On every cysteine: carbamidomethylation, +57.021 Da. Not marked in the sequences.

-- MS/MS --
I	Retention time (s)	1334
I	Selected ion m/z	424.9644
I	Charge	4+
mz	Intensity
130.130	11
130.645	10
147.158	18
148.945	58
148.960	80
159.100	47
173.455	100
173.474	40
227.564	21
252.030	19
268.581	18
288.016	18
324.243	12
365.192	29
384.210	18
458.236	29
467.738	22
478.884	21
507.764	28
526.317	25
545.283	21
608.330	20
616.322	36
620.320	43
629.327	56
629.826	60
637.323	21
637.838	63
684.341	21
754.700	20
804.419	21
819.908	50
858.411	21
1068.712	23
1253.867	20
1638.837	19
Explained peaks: 159.100 [z1 +R]; 545.283 [z4 +RET]; 365.192 [z6++ +SP]; 858.411 [z7 +E]; 507.764 [z8++ +R]; 620.320 [z11++ +APG]; 684.341 [c8]
Possible identities:
* (pyro)-QASATAPGRESPRETR	90%
Precursor error: -0.2 ppm | Share of listed intensity explained: 18% | Protein: Protein bassoon (Bsn, O88737) | Protein's organism: Mus musculus | Order not shown by the fragments: Q1-T5, A6-G8, S11-P12, R13-T15

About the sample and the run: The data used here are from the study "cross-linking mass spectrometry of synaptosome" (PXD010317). The biological material was derived from Mus musculus. The sample: run type: fraction series; strain: C57BL/6; material: hippocampus; extract: synaptosome fraction; treatment: DSSO cross-linking; fraction: SCX fraction 19. Cleaved with trypsin. Spectra were acquired by ETD fragmentation; the instrument was LTQ Orbitrap Elite.